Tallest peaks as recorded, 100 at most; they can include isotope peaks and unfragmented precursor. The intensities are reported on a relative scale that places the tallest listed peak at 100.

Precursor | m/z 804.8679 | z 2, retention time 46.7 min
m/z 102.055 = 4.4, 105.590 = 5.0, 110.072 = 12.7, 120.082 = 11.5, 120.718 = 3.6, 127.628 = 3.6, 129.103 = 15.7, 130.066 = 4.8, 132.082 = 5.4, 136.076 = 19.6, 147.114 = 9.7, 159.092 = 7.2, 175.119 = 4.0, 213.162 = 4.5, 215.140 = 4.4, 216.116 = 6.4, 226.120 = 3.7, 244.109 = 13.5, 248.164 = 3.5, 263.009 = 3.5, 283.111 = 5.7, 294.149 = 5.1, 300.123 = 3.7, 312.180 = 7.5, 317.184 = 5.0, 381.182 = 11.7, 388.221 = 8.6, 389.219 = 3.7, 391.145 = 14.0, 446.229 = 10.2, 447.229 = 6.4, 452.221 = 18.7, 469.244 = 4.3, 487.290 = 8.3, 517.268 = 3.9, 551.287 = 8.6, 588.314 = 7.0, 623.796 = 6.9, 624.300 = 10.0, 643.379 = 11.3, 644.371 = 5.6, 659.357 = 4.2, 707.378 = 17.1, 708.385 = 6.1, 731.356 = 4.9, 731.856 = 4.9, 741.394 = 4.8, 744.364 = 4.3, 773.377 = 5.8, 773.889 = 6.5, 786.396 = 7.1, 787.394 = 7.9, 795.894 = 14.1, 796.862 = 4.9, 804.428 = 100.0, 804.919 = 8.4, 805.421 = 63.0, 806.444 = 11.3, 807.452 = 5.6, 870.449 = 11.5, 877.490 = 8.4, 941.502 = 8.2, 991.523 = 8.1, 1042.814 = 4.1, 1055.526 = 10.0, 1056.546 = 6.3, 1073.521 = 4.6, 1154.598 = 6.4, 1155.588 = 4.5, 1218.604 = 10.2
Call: GWM[Oxidation]YNAYGVVASM[Oxidation]K, almost certain, 99%
Modified residues: oxidation on M3 and oxidation on M13; Intensity explained: 36%; Bonds covered: 10 of 13; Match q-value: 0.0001; Protein match: Ubiquinone biosynthesis monooxygenase COQ6, mitochondrial (COQ6, P53318); Residues: 217-230; Taxon: Saccharomyces cerevisiae
What each peak is:
  129.10 y1-H2O
  136.08 immonium Y
  147.11 y1
  159.09 immonium W
  216.12 a2
  244.11 b2
  294.15 y2
  317.18 y3-CH4SO
  381.18 y3
  388.22 y4-CH4SO
  391.15 b3
  452.22 y4
  487.29 y5-CH4SO
  551.29 y5
  643.38 y7-CH4SO
  707.38 y7
  708.39 y7 M+1
  806.44 y8-CH4SO
  807.45 y8-CH4SO M+1
  870.45 y8
  991.52 y10-CH4SO
  1055.53 y10
  1218.60 y11

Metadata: The sample originates from Saccharomyces cerevisiae. The sample: material: mitochondria; genotype: fmp40 deletion; method: Orbitrap Exploris 480, DDA positive mode. Protein cleavage by trypsin. Ions fragmented via HCD.